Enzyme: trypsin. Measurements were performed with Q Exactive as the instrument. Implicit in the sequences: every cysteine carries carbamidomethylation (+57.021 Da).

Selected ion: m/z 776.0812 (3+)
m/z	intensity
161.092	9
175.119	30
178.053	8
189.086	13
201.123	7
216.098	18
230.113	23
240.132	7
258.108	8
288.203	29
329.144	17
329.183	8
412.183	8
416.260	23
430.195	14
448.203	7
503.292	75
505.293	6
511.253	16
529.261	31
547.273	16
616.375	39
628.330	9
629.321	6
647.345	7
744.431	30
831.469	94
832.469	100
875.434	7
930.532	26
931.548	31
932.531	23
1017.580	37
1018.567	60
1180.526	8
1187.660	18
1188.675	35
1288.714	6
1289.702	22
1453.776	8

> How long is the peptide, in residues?
Residues: 22.

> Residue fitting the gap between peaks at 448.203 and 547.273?
Observed 99.070, residue mass 99.068, matched to valine (V).

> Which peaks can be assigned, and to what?
161.092 (a2) | 175.119 (y1) | 189.086 (b2) | 201.123 (internal-TV) | 216.098 (internal-SQ) | 230.113 (internal-TQ) | 258.108 (b3-H2O) | 288.203 (y2) | 329.144 (b4-H2O) | 329.183 (internal-VTQ) | 416.260 (y3) | 430.195 (b5-H2O) | 448.203 (b5) | 503.292 (y4) | 529.261 (b6-H2O) | 547.273 (b6) | 616.375 (y5) | 628.330 (b7-H2O) | 744.431 (y6) | 831.469 (y7) | 832.469 (y7+i) | 875.434 (b9) | 930.532 (y8) | 1017.580 (y9) | 1187.660 (y11) | 1288.714 (y12)

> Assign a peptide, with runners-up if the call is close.
TSSATVVTQYTGLSVSQLSQLR
How sure: firm